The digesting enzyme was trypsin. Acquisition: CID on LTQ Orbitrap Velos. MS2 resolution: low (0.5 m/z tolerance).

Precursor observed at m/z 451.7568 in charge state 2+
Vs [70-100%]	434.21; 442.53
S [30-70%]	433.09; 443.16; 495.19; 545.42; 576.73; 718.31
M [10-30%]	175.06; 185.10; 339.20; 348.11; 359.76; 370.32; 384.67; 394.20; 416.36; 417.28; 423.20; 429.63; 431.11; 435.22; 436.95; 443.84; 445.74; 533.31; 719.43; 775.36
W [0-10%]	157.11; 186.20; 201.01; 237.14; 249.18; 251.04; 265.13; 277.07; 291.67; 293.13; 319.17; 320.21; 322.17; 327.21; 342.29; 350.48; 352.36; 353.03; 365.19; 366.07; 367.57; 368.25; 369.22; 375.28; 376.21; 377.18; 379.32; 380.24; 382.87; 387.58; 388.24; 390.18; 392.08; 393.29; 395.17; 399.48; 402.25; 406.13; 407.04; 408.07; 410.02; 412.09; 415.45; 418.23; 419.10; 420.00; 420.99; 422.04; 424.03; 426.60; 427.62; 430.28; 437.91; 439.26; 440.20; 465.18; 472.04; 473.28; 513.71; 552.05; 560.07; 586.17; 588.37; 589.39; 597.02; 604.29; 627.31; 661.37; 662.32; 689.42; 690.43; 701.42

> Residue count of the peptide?
Length: 10 residues.

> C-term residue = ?
Arginine (R)

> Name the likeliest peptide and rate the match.
#1 ALGGASAVTR, near certain

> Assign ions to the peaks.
{"precursor-H2O^2": 442.53, "y8": 718.31, "y5": 533.31, "y8^2": 359.76, "y9^2": 416.36, "y8 13C": 719.43, "y1": 175.06, "b2": 185.10, "b5": 370.32, "b6-H2O": 439.26, "a2 or y1-H2O": 157.11, "y7": 661.37, "b8": 627.31, "y6": 604.29, "y3": 375.28}